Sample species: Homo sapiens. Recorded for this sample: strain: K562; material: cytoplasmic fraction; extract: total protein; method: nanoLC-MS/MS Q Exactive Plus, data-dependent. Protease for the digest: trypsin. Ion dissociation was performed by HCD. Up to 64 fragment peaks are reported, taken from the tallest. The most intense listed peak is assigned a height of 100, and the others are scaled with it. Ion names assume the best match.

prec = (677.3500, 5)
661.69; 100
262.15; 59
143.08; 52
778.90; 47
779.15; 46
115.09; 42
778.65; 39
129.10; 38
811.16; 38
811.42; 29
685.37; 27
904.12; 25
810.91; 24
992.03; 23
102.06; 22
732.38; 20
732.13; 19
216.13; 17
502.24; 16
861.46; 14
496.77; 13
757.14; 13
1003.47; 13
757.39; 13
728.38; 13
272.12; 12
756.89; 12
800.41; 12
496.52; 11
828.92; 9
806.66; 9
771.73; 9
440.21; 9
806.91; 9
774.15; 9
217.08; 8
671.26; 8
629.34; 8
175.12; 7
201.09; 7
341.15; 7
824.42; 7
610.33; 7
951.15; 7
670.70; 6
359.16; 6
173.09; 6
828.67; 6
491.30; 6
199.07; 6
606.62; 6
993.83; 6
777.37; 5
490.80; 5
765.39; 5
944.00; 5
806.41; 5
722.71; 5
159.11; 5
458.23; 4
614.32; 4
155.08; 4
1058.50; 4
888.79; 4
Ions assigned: 175.12 = y1; 262.15 = y2; 777.37 = y7; 1003.47 = y9; 502.24 = y9 2+; 610.33 = y17 3+; 629.34 = y18 3+; 992.03 = y19 2+; 661.69 = y19 3+; 685.37 = y20 3+; 728.38 = y21 3+; 800.41 = y23 3+; 904.12 = y26 3+; 143.08 = b2; 272.12 = b3; 359.16 = b4; 458.23 = b5; 732.38 = b22 3+; 341.15 = b4-H2O; 440.21 = b5-H2O; 115.09 = a2; 155.08 = internal-PG; 173.09 = internal-AE-CO; 199.07 = internal-ES-H2O; 201.09 = internal-AE; 216.13 = internal-SK; 217.08 = internal-ES; 102.06 = E immonium
Top candidate: AAESVSKPDVSEEAPGPSKVKTGKPEEASLDSR (confidence 90%)
Mods: none
Elemental formula: C142H236N40O55
Monoisotopic mass: 3381.6900 Da
Bond coverage: 16 of 32
From protein: Replication termination factor 2 (RTF2, Q9BY42)
Observed mass: 3381.714 Da
Residues the ladder does not order: S6-K7, P8-V10, S11-E12, P17-T22, G23-K24, P25-E26, E27-D31